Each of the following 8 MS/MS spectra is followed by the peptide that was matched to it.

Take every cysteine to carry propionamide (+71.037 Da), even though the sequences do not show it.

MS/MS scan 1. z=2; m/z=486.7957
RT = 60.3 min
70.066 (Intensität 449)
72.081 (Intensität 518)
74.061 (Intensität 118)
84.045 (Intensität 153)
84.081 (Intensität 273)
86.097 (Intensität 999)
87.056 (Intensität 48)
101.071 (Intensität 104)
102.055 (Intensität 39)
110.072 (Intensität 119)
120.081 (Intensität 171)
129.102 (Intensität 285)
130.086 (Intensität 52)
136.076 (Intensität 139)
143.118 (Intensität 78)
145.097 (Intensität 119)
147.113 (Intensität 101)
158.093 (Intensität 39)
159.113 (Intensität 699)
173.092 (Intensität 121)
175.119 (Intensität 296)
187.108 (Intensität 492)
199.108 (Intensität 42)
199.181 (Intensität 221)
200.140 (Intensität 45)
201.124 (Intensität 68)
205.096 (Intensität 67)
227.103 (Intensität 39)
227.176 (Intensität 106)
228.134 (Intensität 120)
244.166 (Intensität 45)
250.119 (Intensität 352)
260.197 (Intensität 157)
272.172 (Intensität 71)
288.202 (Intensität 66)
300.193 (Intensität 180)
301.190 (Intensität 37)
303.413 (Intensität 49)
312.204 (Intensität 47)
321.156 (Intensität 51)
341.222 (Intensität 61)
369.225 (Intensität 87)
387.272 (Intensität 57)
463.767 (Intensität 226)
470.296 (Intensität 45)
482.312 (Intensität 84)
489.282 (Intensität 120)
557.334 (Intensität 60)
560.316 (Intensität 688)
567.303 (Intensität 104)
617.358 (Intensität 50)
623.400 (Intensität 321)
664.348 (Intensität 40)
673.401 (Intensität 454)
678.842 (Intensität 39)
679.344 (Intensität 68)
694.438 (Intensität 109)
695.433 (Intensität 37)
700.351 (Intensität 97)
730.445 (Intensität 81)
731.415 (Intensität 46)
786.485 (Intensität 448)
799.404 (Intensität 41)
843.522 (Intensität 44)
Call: SVLIANTVR
How sure: near certain, 98%
Residues whose order the peaks leave open: S1-V2, N6-V8
What each peak is: Imm-L/I 86.097; a2 159.113; y5 560.316; Imm-V 72.081; b2 187.108; y6 673.401; y7 786.485; y1 175.119; int(LI-CO) 199.181; b3 300.193; y4 489.282; Imm-T 74.061; int(LI) 227.176; int(TV) 201.124; Imm-N 87.056; y1-NH3 158.093

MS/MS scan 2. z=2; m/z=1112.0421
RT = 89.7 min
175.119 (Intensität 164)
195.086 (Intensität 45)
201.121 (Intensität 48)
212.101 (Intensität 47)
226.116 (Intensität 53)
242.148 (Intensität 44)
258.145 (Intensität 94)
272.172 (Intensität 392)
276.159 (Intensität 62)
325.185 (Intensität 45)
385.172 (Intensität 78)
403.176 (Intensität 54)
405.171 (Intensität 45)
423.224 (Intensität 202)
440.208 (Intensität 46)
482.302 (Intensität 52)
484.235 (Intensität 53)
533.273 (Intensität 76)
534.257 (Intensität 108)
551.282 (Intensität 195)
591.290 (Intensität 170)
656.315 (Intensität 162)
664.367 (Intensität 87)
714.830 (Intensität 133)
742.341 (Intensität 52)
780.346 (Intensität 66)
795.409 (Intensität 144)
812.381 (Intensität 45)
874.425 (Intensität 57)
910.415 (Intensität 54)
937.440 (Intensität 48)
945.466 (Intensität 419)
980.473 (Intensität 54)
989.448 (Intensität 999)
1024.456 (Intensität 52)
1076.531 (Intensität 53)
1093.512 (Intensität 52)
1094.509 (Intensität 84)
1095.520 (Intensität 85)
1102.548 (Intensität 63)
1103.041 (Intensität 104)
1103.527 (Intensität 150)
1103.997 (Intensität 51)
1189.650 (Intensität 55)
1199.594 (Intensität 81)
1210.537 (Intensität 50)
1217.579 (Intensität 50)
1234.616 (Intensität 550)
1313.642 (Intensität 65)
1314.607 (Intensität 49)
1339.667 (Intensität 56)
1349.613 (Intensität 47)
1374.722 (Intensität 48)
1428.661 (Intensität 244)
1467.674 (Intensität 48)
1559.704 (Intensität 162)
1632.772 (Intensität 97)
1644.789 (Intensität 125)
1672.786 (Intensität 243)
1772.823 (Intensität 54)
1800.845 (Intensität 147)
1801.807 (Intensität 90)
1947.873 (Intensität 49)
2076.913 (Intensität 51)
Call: FADTRPWDPLNDMIQFEK
How sure: very likely, 90%
Residues whose order the peaks leave open: F1-D3, T4-R5, P6-W7, P9-L10, E17-K18
What each peak is: b8 989.448; y10 1234.616; y15²⁺ 945.466; b12 1428.661; b14 1672.786; y3 423.224; y4 551.282; b5 591.290; b13 1559.704; parent-NH3²⁺ 1103.527; b15 1800.845; y6 795.409; b12²⁺ 714.830; a14 1644.789; y4-NH3 534.257; parent-H2O²⁺ 1103.041; y13 1632.772; y2-H2O 258.145; y5 664.367; b10 1199.594; y4-H2O 533.273; b13²⁺ 780.346; b11 1313.642; y2 276.159; b7 874.425; y10-NH3 1217.579; int(PLN) 325.185

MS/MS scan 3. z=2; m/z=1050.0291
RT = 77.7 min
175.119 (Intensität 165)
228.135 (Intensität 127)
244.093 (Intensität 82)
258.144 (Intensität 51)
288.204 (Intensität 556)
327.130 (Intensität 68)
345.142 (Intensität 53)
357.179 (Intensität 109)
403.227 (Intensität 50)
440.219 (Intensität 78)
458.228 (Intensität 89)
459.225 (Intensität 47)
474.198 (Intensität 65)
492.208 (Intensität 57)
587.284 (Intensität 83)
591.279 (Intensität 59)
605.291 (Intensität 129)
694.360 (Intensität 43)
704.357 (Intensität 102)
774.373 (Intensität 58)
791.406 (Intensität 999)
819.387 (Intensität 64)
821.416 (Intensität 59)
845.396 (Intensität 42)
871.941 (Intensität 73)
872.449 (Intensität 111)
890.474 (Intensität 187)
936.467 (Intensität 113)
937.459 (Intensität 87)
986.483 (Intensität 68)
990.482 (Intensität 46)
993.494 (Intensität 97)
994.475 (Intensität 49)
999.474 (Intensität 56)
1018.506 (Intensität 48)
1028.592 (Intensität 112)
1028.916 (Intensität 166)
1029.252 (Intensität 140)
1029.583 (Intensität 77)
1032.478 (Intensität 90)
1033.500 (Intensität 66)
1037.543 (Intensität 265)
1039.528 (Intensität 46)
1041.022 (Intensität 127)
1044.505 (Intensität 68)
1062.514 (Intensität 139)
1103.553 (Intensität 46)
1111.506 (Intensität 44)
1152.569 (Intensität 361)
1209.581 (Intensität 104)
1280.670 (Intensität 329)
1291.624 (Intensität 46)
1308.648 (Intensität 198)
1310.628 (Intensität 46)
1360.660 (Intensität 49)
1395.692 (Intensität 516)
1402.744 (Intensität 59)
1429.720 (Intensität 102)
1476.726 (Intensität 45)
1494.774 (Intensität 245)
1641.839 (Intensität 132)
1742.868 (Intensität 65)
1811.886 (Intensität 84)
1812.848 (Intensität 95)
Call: INETFVDKDFVPYQDIR
How sure: near certain, 99%
Residues whose order the peaks leave open: Y13-Q14
What each peak is: y6 791.406; y2 288.204; y11 1395.692; y9 1152.569; y10 1280.670; y8 1037.543; y12 1494.774; b11 1308.648; y7 890.474; y1 175.119; b9 1062.514; y13 1641.839; b5 605.291; parent-H2O²⁺ 1041.022; b2 228.135; y15²⁺ 936.467; y7-H2O 872.449; b3 357.179; b10 1209.581; b6 704.357; y16²⁺ 993.494; b4 458.228; b5-H2O 587.284; int(NE) 244.093; b4-H2O 440.219; y14²⁺ 871.941; b9-H2O 1044.505; int(NET-H2O) 327.130; y14 1742.868; b7 819.387; y13²⁺ 821.416; y6-NH3 774.373; int(NETF) 492.208; int(NET) 345.142; y3 403.227; int(DFVP) 459.225; b11-NH3 1291.624; y12-H2O 1476.726; y5 694.360

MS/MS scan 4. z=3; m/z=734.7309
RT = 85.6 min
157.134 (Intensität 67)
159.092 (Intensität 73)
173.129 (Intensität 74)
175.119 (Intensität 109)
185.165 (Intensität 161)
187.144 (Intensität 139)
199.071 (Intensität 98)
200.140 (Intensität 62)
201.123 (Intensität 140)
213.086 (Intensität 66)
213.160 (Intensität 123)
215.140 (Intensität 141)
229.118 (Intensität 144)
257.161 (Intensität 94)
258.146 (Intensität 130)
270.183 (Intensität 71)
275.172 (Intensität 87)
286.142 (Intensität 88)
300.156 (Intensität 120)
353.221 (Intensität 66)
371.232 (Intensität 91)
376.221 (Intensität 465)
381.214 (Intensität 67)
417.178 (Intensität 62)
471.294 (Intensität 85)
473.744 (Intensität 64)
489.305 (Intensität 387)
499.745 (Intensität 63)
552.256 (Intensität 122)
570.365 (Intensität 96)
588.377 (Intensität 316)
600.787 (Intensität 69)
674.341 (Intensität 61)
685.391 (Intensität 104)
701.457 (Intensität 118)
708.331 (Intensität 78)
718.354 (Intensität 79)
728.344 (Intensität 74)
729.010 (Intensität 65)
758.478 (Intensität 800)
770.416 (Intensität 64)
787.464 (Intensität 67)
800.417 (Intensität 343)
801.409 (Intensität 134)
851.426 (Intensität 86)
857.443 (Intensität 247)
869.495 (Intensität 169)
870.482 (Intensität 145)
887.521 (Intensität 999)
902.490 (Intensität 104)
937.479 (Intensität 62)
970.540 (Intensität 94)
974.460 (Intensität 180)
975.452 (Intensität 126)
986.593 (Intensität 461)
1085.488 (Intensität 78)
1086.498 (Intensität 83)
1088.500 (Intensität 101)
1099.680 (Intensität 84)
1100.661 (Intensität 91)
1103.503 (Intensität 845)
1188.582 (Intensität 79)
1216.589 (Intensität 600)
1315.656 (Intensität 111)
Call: KLGGTIDDCELVEGLVLTQK
How sure: near certain, 99%
Residues whose order the peaks leave open: K1-I6, Q19-K20
What each peak is: y8 887.521; b10 1103.503; y7 758.478; b11 1216.589; y3 376.221; y9 986.593; y4 489.305; b8 800.417; y5 588.377; b16²⁺ 857.443; b9 974.460; int(LV-CO) 185.165; y8-NH3 870.482; int(ID) 229.118; int(TI) 215.140; int(ID-CO) 201.123; int(TI-CO) 187.144; y2-NH3 258.146; int(LV) 213.160; b10²⁺ 552.256; int(EGL) 300.156; y6 701.457; b12 1315.656; b7 685.391; b6 570.365; y2-H2O 257.161; y7-NH3²⁺ 371.232; int(VEG) 286.142; y2 275.172; y4-H2O 471.294; y10 1099.680; b10-H2O 13C 1086.498; b10-H2O 1085.488; int(GLV) 270.183; int(CEL) 417.178

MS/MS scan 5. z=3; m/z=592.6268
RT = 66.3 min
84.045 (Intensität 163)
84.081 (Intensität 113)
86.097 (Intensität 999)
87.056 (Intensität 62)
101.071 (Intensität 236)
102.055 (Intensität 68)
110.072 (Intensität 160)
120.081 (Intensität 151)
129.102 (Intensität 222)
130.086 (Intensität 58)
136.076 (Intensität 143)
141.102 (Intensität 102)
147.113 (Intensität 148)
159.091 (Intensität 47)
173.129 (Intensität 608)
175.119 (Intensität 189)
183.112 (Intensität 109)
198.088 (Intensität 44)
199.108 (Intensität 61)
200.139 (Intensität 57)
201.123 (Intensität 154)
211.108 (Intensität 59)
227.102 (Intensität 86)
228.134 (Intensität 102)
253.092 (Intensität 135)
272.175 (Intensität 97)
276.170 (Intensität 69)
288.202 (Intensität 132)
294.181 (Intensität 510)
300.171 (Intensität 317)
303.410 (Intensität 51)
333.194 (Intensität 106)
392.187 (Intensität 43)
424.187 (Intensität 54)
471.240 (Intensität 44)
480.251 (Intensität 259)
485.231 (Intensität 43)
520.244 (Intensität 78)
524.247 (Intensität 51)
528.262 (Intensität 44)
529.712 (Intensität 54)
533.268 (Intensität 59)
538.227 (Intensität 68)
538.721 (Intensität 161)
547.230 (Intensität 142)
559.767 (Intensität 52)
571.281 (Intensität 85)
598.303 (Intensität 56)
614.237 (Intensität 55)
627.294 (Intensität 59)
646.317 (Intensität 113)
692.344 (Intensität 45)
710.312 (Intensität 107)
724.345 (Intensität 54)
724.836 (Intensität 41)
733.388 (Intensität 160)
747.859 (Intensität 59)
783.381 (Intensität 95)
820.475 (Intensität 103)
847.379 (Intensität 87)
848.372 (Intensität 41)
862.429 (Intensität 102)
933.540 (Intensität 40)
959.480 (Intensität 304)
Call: SLQSLEASLHAM[Oxidation]ESTR
How sure: near certain, 99%
Residues whose order the peaks leave open: S1-L2, S4-E6, S8-L9, A11-T15
What each peak is: Imm-L/I 86.097; a2 173.129; Imm-Q 101.071; y1 175.119; Imm-E-H2O 84.045; Imm-H 110.072; b2 201.123; y6-CH4SO 646.317; b2-H2O 183.112; y6 710.312; y7 847.379; Imm-E 102.055; y13²⁺ 724.345; y7²⁺ 424.187; y10²⁺ 559.767; y9²⁺ 524.247; y13-CH4SO²⁺ 692.344; y7-CH4SO²⁺ 392.187

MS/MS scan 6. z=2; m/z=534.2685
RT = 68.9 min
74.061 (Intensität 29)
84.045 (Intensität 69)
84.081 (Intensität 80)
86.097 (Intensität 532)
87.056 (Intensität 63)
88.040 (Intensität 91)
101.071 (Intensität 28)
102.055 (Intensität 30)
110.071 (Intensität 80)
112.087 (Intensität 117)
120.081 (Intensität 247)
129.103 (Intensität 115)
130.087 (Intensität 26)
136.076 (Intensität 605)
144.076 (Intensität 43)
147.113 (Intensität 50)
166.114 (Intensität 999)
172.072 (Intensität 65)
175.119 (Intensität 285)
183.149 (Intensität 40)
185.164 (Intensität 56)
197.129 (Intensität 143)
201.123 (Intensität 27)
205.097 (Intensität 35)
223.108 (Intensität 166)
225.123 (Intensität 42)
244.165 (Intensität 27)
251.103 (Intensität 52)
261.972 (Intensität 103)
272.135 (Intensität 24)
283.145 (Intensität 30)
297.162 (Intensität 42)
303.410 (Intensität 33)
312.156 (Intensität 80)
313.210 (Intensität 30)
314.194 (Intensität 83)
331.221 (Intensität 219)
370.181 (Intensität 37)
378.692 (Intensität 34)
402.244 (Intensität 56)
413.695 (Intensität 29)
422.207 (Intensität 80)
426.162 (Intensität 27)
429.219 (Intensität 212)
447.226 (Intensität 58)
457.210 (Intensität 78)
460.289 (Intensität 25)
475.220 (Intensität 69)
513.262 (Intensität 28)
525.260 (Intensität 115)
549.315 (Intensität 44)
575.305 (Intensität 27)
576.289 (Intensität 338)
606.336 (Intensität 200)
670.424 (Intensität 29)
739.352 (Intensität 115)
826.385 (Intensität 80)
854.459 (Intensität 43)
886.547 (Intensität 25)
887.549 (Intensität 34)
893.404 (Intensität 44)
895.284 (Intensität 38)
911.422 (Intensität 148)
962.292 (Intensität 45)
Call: [Gln->pyro-Glu]-QLSYFDRR
How sure: near certain, 99%
Residues whose order the peaks leave open: Q1-L2, F5-D6
What each peak is: Imm-Y 136.076; Imm-L/I 86.097; y4-NH3 576.289; y1 175.119; Imm-F 120.081; y2 331.221; y3-NH3 429.219; int(SY-CO) 223.108; a2 197.129; Imm-R-NH3 112.087; y5-NH3 739.352; parent-H2O²⁺ 525.260; Imm-D 88.040; y2-NH3 314.194; b3 312.156; y6²⁺ 422.207; y6-NH3 826.385; b4-H2O 457.210; b4 475.220; a1 84.045; a4 447.226; int(SY) 251.103; b7 893.404; b2 225.123; y4²⁺ 297.162; y5-NH3²⁺ 370.181; y5²⁺ 378.692; y2-H2O 313.210; y6-NH3²⁺ 413.695; Imm-Q 101.071; int(LS) 201.123; y4-H2O 575.305; int(DR) 272.135

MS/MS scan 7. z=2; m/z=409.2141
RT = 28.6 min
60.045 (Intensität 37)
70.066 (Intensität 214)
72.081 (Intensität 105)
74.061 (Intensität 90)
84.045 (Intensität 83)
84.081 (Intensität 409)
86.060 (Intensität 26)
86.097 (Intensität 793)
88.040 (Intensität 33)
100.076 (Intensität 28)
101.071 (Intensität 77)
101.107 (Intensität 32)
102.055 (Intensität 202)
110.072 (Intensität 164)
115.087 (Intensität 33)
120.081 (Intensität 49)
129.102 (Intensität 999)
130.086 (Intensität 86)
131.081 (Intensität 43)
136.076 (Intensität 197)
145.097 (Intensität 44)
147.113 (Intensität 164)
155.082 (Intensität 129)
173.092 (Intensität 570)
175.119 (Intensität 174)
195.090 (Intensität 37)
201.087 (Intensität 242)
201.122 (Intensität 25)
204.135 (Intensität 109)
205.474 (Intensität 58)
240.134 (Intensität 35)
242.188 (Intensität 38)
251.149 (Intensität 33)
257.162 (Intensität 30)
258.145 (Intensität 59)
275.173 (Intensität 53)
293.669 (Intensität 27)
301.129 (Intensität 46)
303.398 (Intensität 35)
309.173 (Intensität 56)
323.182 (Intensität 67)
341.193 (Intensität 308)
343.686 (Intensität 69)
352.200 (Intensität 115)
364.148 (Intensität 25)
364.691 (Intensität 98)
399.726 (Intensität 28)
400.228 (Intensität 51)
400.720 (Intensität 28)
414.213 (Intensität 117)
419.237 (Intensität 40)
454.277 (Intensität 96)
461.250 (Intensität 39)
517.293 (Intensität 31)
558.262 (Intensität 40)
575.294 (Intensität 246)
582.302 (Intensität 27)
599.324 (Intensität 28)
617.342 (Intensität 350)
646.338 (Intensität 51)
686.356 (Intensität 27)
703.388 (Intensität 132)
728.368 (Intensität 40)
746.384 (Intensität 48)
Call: AEYLHGK
How sure: near certain, 99%
Residues whose order the peaks leave open: none
What each peak is: y1-H2O 129.102; Imm-L/I 86.097; a2 173.092; Imm-K-NH3 84.081; y5 617.342; y3 341.193; b2 201.087; Imm-E 102.055; Imm-Y 136.076; Imm-H 110.072; y1 147.113; int(YLH) 414.213; y2 204.135; y6-H2O²⁺ 364.691; y4 454.277; y1-NH3 130.086; Imm-E-H2O 84.045; y3-H2O 323.182; y5²⁺ 309.173; y6 746.384; y6-H2O 728.368; int(HG) 195.090; int(LH) 251.149; Imm-K 101.107; b3 364.148

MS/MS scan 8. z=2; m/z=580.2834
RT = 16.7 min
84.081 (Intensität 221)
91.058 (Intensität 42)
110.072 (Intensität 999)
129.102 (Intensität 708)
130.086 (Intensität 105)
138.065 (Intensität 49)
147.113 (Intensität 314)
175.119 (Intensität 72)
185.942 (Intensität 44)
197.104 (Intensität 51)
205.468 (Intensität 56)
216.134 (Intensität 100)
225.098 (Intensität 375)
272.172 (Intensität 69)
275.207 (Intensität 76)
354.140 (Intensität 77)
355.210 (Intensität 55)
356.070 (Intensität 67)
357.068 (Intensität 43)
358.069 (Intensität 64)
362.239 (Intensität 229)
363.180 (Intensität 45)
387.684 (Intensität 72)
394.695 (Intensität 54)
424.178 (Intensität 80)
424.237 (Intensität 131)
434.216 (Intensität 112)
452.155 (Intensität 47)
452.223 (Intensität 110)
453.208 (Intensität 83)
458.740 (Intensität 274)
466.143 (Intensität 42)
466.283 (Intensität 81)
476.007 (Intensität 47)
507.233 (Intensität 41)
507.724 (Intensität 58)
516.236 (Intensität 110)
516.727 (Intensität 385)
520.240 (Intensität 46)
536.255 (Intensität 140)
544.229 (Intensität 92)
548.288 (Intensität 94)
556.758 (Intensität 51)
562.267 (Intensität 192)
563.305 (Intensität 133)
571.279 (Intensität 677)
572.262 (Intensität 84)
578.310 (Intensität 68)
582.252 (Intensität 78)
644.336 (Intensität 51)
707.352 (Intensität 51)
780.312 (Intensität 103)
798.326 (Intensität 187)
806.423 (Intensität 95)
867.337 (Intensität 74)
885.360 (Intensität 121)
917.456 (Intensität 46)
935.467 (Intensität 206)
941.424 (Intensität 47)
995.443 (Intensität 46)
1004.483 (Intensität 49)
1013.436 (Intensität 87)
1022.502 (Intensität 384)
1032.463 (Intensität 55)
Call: HSEVETDSKK
How sure: near certain, 99%
Residues whose order the peaks leave open: T6-D7
What each peak is: Imm-H 110.072; y1-H2O 129.102; parent-H2O²⁺ 571.279; y9 1022.502; b2 225.098; y1 147.113; y3 362.239; Imm-K-NH3 84.081; y8 935.467; b7 798.326; b8 885.360; y1-NH3 130.086; b7-H2O 780.312; int(SK) 216.134; y7 806.423; b4 453.208; b5 582.252; b3 354.140; y2 275.207; b8-H2O 867.337; y5 578.310; y6 707.352; a2 197.104; y9-H2O 1004.483; b9-H2O 995.443; y8-H2O 917.456; b9²⁺ 507.233

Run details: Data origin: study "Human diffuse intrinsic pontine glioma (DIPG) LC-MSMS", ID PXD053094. Source species: Homo sapiens. Recorded for this sample: material: anti-Flag immunoprecipitate from whole-cell lysate; extract: Flag affinity pull-down, SDS-PAGE gel bands. Digest: trypsin. MS/MS on Q Exactive HF, fragmentation by HCD.